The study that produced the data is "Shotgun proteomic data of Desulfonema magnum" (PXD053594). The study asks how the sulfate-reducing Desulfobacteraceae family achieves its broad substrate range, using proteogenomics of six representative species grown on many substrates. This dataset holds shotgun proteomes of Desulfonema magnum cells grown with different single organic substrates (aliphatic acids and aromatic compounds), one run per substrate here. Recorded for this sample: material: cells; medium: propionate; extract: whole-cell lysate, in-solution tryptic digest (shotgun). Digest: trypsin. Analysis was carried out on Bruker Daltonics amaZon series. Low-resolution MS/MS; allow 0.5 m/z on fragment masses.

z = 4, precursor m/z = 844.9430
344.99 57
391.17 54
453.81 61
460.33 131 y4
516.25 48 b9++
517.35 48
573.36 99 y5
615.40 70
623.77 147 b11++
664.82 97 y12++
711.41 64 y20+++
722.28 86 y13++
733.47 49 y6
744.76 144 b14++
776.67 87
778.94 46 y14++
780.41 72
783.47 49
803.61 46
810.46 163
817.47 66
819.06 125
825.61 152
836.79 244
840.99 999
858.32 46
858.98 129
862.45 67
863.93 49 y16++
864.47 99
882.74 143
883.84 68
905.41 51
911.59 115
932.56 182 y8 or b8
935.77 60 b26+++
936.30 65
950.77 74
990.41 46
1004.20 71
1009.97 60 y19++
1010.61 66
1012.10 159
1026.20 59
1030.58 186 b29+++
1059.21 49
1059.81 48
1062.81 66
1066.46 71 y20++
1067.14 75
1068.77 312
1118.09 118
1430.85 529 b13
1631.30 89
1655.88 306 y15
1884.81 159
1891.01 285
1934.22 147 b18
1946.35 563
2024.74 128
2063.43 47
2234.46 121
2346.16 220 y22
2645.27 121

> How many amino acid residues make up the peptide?
The peptide is 31 residues long.

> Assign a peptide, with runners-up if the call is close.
{"SAFREDLIVLTNAGYAVIDGHTTQAC(cam)LDGLR": "firm"}

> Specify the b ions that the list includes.
b9, b11, b13, b14, b18, b26 and b29.